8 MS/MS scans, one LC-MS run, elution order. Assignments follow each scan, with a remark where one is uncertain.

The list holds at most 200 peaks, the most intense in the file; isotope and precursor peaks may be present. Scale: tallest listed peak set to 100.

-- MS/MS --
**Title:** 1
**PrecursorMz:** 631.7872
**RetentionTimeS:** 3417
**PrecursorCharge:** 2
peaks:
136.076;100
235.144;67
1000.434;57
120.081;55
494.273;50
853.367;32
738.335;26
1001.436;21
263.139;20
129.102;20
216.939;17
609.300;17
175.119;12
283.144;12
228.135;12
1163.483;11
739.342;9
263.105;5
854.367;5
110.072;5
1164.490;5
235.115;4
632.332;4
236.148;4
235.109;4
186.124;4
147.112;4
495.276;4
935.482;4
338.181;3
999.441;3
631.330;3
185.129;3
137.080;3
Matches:
1. VYFDEN(deam)GVYR [very high, 99%]
Chemical formula: C58H79N13O19 | Precursor mass error: -1.3 ppm | Matched intensity: 83% | Bond coverage: 8 of 9 | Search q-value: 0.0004 | From protein: Glucosyltransferase-SI (gtfC, P13470)
Marked peaks:
* 120.081 = immonium F
* 136.076 = immonium Y
* 137.080 = immonium Y isotope
* 175.119 = y1
* 235.144 = a2
* 236.148 = a2 isotope
* 263.139 = b2
* 338.181 = y2
* 494.273 = y4
* 495.276 = y4 isotope
* 609.300 = y5
* 738.335 = y6
* 739.342 = y6 isotope
* 853.367 = y7
* 854.367 = y7 isotope
* 1000.434 = y8
* 1001.436 = y8 isotope
* 1163.483 = y9
* 1164.490 = y9 isotope

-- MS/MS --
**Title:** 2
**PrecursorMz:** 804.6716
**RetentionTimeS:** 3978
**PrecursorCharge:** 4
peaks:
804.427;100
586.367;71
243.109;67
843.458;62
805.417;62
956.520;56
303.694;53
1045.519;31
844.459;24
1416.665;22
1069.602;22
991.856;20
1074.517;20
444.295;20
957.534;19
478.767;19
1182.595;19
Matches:
1. NQAYRPLLLTTDNGIKAYHSDQEAAGLVR isolated at M+1 [moderate, 75%]
2. NQAYRPLLLTTDN(deam)GIKAYHSDQEAAGLVR [very low, 15%]
Marked peaks, assuming the first:
* 243.109 = b2
* 444.295 = y4
* 478.767 = b8++
* 586.367 = y6
* 843.458 = b7
* 844.459 = b7 isotope
* 956.520 = b8
* 1045.519 = y10
* 1069.602 = b9
* 1182.595 = y11
* 1416.665 = y13

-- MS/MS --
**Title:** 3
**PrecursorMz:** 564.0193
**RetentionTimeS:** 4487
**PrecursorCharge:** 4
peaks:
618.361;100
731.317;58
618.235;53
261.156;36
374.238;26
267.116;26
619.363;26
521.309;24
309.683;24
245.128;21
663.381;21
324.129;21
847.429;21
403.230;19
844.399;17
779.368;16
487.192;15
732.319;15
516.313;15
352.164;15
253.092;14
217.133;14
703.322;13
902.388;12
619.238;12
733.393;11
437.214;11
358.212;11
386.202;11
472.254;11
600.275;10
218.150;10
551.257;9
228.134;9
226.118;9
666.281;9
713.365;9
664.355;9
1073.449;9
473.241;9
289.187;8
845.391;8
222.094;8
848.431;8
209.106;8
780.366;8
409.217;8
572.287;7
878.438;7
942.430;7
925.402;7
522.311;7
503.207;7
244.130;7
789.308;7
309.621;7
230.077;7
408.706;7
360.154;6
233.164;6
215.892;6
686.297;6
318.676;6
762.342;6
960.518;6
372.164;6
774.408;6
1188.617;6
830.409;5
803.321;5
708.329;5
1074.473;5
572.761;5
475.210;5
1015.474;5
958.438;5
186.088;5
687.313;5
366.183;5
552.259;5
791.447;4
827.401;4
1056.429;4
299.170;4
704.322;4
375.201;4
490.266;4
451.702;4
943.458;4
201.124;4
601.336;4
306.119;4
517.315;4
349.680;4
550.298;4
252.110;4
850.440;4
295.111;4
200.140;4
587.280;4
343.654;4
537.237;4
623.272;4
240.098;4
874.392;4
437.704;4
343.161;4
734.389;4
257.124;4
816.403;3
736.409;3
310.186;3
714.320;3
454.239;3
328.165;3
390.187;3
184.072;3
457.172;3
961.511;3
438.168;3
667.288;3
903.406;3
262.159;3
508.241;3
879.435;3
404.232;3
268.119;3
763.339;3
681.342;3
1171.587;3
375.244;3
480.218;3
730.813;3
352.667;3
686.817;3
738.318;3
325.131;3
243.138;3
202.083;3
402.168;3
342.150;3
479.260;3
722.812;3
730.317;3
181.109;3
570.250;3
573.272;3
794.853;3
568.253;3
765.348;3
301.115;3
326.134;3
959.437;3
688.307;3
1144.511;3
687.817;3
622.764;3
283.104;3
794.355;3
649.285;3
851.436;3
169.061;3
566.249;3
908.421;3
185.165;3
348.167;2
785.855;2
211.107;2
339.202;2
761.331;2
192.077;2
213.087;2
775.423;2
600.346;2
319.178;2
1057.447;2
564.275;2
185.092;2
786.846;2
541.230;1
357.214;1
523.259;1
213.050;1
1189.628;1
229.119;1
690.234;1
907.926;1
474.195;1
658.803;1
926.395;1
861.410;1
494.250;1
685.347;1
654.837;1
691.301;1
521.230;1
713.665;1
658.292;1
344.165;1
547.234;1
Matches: not identified

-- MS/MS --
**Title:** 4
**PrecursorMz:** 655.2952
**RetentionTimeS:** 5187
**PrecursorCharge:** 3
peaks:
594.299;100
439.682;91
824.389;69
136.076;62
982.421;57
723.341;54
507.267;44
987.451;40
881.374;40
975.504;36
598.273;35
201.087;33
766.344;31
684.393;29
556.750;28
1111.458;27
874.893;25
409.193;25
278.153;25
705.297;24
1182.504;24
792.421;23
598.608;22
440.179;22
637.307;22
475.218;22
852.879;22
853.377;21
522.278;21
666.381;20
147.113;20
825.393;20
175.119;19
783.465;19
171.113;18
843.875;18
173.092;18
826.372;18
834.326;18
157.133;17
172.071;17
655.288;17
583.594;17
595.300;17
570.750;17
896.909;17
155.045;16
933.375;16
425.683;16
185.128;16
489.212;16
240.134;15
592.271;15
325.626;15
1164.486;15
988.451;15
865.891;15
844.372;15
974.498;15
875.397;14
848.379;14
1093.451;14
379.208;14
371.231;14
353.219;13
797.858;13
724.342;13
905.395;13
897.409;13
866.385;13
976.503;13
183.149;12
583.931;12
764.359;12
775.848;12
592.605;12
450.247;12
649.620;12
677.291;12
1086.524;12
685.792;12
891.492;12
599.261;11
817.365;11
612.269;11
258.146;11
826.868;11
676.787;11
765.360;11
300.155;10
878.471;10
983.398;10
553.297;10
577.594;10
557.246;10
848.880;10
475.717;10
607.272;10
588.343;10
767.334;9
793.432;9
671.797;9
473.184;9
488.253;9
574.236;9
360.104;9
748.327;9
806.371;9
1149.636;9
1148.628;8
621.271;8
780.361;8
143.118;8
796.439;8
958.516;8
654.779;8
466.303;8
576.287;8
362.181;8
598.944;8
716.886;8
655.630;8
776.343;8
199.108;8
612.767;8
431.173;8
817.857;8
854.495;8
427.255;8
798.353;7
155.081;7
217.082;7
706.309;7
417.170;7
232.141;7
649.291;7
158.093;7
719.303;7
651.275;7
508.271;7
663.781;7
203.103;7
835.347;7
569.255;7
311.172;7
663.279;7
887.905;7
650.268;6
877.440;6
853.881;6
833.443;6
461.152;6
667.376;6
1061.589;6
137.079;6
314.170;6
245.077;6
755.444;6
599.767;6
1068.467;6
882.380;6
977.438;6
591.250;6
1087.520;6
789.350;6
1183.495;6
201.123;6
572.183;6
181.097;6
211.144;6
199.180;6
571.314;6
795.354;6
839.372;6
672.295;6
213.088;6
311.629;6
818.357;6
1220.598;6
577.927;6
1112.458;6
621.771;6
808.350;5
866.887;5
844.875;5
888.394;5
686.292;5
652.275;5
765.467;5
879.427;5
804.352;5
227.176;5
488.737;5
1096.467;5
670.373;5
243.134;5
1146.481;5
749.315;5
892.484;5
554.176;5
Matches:
1. GNPTLEVEVYTESGAFGR, carrying a calcium ion in place of two protons (+37.947 Da) at an undetermined site [high, 90%]
From protein: Enolase (eno, Q8DTS9)
Marked peaks:
* 136.076 = immonium Y
* 137.079 = immonium Y isotope
* 155.045 = b2-NH3
* 158.093 = y1-NH3
* 172.071 = b2
* 175.119 = y1
* 232.141 = y2
* 379.208 = y3
* 450.247 = y4
* 507.267 = y5
* 508.271 = y5 isotope
* 576.287 = y6-H2O
* 594.299 = y6
* 595.300 = y6 isotope
* 598.273 = y16+++
* 598.608 = y16+++ isotope
* 598.944 = y16+++ 2nd isotope
* 649.291 = precursor-H2O+++
* 649.620 = precursor-NH3+++
* 676.787 = y12++
* 677.291 = y12++ isotope
* 706.309 = y7-NH3
* 723.341 = y7
* 724.342 = y7 isotope
* 789.350 = y14-NH3++
* 797.858 = y14++
* 798.353 = y14++ isotope
* 806.371 = y8-H2O
* 824.389 = y8
* 825.393 = y8 isotope
* 839.372 = y15-H2O++
* 848.379 = y15++
* 848.880 = y15++ isotope
* 887.905 = y16-H2O++
* 888.394 = y16-NH3++
* 896.909 = y16++
* 897.409 = y16++ isotope
* 977.438 = b9
* 987.451 = y9
* 988.451 = y9 isotope
* 1086.524 = y10
* 1087.520 = y10 isotope

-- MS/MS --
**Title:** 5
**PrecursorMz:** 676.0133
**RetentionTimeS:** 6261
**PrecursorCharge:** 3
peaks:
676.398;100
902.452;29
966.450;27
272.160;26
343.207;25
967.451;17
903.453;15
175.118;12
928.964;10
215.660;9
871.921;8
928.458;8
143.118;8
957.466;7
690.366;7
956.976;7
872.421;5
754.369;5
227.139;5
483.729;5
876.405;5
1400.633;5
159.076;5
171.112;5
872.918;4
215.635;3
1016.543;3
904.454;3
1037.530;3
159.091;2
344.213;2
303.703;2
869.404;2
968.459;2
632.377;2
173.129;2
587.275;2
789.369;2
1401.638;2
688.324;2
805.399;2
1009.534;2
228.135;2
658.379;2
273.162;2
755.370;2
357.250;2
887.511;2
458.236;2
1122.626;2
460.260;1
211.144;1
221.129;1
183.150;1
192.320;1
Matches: unknown

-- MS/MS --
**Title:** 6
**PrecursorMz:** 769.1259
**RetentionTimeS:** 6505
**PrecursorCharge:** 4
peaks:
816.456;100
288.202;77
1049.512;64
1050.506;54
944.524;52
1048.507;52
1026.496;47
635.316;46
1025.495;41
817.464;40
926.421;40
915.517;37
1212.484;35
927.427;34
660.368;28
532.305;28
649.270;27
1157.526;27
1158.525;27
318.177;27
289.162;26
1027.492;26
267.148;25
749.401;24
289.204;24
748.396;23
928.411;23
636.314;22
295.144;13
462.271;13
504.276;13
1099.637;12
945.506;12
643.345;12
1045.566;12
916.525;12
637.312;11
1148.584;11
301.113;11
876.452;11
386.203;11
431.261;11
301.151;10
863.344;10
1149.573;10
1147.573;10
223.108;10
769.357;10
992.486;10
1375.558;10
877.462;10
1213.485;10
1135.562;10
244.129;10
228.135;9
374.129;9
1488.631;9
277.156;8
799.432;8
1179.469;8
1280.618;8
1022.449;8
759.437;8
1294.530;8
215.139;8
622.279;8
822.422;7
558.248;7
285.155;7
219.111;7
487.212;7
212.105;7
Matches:
1. FANDKN(deam)GDWYYLNSDGIALVGVQTINGK [moderate, 75%]
2. FAN(deam)DKNGDWYYLNSDGIALVGVQTINGK [very low, 15%]
From protein: Glucosyltransferase-S (gtfD, P49331)
Marked peaks, assuming the first:
* 219.111 = b2
* 285.155 = internal GVQ
* 301.113 = internal AND
* 301.151 = y3-NH3
* 318.177 = y3
* 374.129 = internal NSDG
* 386.203 = internal GVQT
* 431.261 = y4
* 532.305 = y5
* 643.345 = y6-NH3
* 660.368 = y6
* 759.437 = y7
* 799.432 = y8-NH3
* 816.456 = y8
* 817.464 = y8 isotope
* 863.344 = b8
* 915.517 = y9
* 916.525 = y9 isotope
* 1099.637 = y11
* 1212.484 = b10
* 1213.485 = b10 isotope
* 1375.558 = b11
* 1488.631 = b12

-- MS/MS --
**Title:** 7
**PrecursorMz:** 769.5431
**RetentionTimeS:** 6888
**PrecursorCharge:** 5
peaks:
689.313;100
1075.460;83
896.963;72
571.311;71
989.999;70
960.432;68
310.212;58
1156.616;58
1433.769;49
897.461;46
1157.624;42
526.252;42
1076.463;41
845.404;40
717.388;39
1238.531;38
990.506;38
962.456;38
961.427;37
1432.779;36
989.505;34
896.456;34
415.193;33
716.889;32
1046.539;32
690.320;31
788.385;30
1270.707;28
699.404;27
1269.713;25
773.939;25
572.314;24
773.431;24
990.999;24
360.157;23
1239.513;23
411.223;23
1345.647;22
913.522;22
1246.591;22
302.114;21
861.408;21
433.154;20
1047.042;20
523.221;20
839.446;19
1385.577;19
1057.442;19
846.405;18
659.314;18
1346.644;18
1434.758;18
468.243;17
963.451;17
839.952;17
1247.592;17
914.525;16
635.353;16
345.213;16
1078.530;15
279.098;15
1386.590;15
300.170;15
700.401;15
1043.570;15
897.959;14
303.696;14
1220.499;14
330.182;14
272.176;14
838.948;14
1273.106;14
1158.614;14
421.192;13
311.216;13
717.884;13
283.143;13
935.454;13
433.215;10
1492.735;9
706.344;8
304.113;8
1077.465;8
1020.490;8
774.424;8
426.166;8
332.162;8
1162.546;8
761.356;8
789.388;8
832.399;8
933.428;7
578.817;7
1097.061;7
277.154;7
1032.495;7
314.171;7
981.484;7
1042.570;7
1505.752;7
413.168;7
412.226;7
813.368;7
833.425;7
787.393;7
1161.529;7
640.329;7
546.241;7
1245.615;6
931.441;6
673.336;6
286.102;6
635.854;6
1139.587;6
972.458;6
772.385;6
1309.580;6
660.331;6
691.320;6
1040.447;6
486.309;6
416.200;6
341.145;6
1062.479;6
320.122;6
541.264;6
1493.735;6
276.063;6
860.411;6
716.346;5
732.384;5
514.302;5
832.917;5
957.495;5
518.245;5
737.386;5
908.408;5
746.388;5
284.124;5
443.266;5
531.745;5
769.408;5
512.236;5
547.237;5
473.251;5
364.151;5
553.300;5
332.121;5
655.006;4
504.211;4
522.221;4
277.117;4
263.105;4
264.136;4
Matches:
1. AIETAGYKPGEEVFLGFDC(cam)ASSEFYDN(deam)GVYDYTK [high, 90%]
Chemical formula: C174H243N37O60S | Precursor mass error: -0.8 ppm | Matched intensity: 36% | Bond coverage: 14 of 33 | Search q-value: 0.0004 | From protein: Enolase (eno, Q8DTS9)
Marked peaks:
* 284.124 = internal PGE
* 286.102 = internal SSE-H2O
* 304.113 = internal SSE
* 314.171 = b3
* 320.122 = internal GFD
* 364.151 = internal SEF
* 411.223 = y3
* 412.226 = y3 isotope
* 413.168 = internal PGEE
* 426.166 = internal FYD
* 468.243 = b5-H2O
* 512.236 = internal PGEEV
* 526.252 = y4
* 673.336 = b13++
* 689.313 = y5
* 690.320 = y5 isotope
* 691.320 = y5 2nd isotope
* 706.344 = b7
* 788.385 = y6
* 789.388 = y6 isotope
* 845.404 = y7
* 846.405 = y7 isotope
* 896.456 = b17-H2O++
* 896.963 = b17-H2O++ isotope
* 897.461 = b17-H2O++ 2nd isotope
* 897.959 = b17-H2O++ 3rd isotope
* 960.432 = y8
* 961.427 = y8 isotope
* 1057.442 = y9-H2O
* 1075.460 = y9
* 1076.463 = y9 isotope
* 1077.465 = y9 2nd isotope
* 1220.499 = y10-H2O
* 1238.531 = y10
* 1246.591 = b12
* 1247.592 = b12 isotope
* 1385.577 = y11
* 1386.590 = y11 isotope
* 1492.735 = b14
* 1493.735 = b14 isotope

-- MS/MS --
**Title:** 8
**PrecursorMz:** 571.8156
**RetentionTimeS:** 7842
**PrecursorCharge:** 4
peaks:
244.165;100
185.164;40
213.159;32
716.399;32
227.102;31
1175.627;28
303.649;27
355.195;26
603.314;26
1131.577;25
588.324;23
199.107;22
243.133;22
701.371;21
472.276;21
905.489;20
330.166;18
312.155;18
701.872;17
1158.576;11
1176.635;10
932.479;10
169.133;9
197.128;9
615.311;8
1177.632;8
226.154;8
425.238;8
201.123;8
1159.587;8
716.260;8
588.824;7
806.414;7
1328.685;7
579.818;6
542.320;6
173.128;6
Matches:
1. VILESIEVPEPVIQLMVEPK plus a sodium ion in place of a proton (+21.982 Da), site not determined [low, 40%]
Marked peaks:
* 169.133 = internal VP-CO
* 173.128 = internal SI-CO
* 185.164 = a2
* 197.128 = internal VP
* 199.107 = internal PE-CO
* 201.123 = internal SI
* 213.159 = b2
* 226.154 = y2-H2O
* 227.102 = internal PE
* 243.133 = internal LE
* 244.165 = y2
* 312.155 = internal LES-H2O
* 330.166 = internal LES
* 355.195 = y3-H2O
* 472.276 = y4
* 542.320 = b5
* 603.314 = y5
* 716.399 = y6
* 806.414 = b7
* 905.489 = b8
* 1131.577 = b10

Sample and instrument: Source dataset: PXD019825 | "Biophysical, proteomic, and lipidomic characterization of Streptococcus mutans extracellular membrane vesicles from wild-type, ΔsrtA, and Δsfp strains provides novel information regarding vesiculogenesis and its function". Taxon: Streptococcus mutans serotype C. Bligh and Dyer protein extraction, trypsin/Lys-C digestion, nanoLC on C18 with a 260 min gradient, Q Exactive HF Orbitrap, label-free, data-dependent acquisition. Sample details: material: cytoplasmic membrane; medium: Terleckyj defined medium; genotype: srtA deletion. For digestion, trypsin was used. Tandem mass spectra were obtained on Q Exactive HF.